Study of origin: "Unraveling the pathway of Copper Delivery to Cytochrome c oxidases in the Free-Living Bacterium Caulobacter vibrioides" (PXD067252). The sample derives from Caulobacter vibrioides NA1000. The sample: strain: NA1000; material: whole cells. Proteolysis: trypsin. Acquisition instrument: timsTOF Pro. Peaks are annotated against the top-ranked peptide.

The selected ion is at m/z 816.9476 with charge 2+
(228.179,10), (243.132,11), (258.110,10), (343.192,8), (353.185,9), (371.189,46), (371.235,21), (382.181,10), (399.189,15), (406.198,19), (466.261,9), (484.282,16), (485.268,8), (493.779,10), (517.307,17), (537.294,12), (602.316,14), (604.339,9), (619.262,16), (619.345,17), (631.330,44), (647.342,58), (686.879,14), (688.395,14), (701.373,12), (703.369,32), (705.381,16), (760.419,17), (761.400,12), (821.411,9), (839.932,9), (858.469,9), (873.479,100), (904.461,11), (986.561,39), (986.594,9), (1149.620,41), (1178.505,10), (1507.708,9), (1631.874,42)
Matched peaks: 517.307 y4, 703.369 y6, 873.479 y8, 986.561 y9, 493.779 y9²⁺, 1149.620 y10, 243.132 b2, 371.189 b3, 484.282 b4, 647.342 b5, 760.419 b6, 371.235 y3-H2O, 485.268 y9-NH3²⁺, 686.879 y12-H2O²⁺, 353.185 b3-H2O, 466.261 b4-H2O, 343.192 a3, 619.345 a5
Best candidate: LEQLYLGLADQTLR (confidence 99%)
Mods: none
Precursor error: -4.7 ppm
Share of listed intensity explained: 60%
Bond coverage: 7 of 13
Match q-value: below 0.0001
Species: Caulobacter vibrioides
Neutral mass: 1631.881 Da
Order taken from the database: L1-E2, G7-L8, A9-D10, Q11-R14